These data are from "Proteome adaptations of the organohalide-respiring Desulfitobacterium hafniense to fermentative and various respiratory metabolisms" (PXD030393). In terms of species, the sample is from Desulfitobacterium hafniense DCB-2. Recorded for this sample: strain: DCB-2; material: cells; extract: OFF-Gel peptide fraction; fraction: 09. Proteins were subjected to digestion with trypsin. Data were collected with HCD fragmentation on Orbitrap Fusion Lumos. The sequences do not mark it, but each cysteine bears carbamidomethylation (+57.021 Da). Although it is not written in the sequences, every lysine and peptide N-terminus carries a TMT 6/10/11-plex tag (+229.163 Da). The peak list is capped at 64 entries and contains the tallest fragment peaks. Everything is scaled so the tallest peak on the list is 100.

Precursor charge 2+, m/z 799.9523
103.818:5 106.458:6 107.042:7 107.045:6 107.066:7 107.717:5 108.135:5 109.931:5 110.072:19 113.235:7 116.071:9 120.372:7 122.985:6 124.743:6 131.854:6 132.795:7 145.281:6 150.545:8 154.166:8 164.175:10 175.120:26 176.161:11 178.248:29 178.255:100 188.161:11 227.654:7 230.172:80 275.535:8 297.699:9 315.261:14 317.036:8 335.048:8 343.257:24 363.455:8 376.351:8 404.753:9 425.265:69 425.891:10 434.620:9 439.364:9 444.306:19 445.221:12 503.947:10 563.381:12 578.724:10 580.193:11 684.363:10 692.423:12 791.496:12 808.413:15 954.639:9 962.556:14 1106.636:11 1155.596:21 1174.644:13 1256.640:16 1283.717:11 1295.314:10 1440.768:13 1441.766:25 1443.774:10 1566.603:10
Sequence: LTFTVGNPDHLR
Probability correct: 99%
Mods: only the fixed ones
Calculated monoisotopic mass: 1597.8779 Da
Precursor error: +7.6 ppm
From protein: Peptidase M28 (Dhaf_4201, B8FTW6)
Position in protein: 132-143
Precursor neutral mass: 1597.890 Da
Order not fixed by the main ion series: F3-T4, G6-N7, P8-D9, H10-L11
Ion assignments: imm(H) = 110.072, y1 = 175.120, whole tag = 230.172, a1 = 315.261, b1 = 343.257, y3 = 425.265, b2 = 444.306, a3 = 563.381, b4 = 692.423, b5 = 791.496, y7 = 808.413, b7 = 962.556, y10 = 1155.596, b9 = 1174.644, y11 = 1256.640